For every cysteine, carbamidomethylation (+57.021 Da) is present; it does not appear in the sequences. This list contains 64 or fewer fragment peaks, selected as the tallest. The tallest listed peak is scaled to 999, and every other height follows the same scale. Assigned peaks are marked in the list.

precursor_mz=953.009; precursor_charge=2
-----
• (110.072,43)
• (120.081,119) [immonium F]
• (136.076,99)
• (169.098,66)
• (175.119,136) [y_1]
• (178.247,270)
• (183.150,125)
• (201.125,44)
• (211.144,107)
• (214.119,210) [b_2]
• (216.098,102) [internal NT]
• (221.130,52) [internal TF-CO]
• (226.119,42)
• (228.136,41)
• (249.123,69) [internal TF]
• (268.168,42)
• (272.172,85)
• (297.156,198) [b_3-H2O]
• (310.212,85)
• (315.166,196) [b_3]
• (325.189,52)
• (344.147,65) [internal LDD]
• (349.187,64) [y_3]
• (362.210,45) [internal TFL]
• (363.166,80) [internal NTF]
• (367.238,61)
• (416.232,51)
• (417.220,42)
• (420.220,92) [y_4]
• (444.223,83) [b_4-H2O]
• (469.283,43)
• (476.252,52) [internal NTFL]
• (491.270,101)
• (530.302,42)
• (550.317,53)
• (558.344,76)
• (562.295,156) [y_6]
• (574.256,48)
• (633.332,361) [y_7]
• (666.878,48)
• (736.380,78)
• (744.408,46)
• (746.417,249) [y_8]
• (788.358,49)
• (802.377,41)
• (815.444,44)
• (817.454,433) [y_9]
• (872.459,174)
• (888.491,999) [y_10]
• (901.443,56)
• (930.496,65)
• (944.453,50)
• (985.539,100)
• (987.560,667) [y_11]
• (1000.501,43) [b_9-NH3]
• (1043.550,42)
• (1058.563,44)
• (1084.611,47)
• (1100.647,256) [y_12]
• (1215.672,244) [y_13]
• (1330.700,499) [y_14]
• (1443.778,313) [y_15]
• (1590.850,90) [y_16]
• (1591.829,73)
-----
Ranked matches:
#1 VNTFLDDLVAAIAAAASSR (confidence 0.99)
Mods: none
Share of listed intensity explained: 70%
Bonds covered: 15 of 18
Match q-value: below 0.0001
Measured neutral mass: 1904.003 Da
Residues whose order the peaks leave open: V1-N2

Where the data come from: Taxon: Moorella thermoacetica ATCC 39073. The digesting enzyme was trypsin. Precursors were fragmented using HCD; instrument: Orbitrap Fusion Lumos.